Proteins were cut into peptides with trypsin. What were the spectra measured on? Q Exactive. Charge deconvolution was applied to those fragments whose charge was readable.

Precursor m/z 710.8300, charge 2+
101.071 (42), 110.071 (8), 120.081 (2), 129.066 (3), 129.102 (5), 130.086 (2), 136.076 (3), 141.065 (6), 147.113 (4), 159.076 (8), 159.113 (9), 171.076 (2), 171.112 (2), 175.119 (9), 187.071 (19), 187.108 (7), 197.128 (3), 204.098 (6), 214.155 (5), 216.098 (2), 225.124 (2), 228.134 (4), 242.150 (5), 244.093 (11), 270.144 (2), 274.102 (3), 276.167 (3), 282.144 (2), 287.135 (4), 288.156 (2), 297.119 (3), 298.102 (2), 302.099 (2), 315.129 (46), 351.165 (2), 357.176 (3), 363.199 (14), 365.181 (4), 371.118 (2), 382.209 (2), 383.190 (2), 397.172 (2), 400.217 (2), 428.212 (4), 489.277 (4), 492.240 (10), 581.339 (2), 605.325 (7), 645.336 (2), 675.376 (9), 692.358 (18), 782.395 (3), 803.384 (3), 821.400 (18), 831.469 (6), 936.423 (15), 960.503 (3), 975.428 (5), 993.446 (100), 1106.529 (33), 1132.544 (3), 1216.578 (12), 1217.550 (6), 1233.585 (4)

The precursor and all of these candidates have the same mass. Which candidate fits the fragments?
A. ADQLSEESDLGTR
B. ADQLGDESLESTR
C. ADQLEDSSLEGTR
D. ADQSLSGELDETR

B, i.e. ADQLGDESLESTR.

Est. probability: 99%
Assigned peaks: 101.071 -> imm. Q, 159.076 -> a(2), 171.112 -> int LG, 175.119 -> y(1), 187.071 -> b(2), 214.155 -> int QL-28, 216.098 -> int DQ-28, 242.150 -> int QL, 244.093 -> int DQ, 276.167 -> y(2), 287.135 -> a(3), 297.119 -> b(3)-18, 298.102 -> b(3)-17, 302.099 -> int GDE, 315.129 -> b(3), 357.176 -> int DQL, 363.199 -> y(3), 400.217 -> a(4), 428.212 -> b(4), 492.240 -> y(4), 605.325 -> y(5), 692.358 -> y(6), 803.384 -> y(7)-18, 821.400 -> y(7), 936.423 -> y(8), 975.428 -> y(9)-18, 993.446 -> y(9), 1106.529 -> y(10), 1216.578 -> y(11)-18